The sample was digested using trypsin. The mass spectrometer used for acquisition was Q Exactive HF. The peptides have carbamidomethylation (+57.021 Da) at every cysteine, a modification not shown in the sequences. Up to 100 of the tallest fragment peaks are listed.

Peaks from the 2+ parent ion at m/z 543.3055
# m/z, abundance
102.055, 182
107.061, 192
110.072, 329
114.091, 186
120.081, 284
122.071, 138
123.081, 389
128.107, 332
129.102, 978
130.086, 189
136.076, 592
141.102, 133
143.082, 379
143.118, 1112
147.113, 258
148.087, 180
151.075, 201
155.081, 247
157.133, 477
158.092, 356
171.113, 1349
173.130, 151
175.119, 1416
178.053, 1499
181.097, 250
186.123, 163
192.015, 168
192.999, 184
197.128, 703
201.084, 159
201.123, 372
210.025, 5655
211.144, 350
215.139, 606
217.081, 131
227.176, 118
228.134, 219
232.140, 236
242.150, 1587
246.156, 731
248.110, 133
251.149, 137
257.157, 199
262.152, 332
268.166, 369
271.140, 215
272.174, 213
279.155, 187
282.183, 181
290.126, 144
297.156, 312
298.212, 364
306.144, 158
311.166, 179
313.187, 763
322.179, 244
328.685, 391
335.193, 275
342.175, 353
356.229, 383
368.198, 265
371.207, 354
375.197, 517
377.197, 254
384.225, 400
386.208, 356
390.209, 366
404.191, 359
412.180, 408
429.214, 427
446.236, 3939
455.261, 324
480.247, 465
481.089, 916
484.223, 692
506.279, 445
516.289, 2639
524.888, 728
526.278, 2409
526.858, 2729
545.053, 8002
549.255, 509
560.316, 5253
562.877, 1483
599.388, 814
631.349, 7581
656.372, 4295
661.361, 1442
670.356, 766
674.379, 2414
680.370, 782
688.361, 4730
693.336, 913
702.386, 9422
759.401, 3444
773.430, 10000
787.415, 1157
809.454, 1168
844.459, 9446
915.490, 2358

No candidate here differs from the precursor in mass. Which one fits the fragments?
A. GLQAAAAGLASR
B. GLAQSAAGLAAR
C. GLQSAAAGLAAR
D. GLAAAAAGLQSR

D.

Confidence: 0.99
Peak labels:
- 143.082: int(AA)
- 143.118: a2
- 158.092: y1-17
- 171.113: b2
- 175.119: y1
- 242.150: b3
- 262.152: y2
- 271.140: int(AAAG)
- 313.187: b4
- 356.229: a5
- 384.225: b5
- 390.209: y3
- 455.261: b6
- 506.279: y11-17^2
- 560.316: y5
- 631.349: y6
- 702.386: y7
- 773.430: y8
- 844.459: y9
- 915.490: y10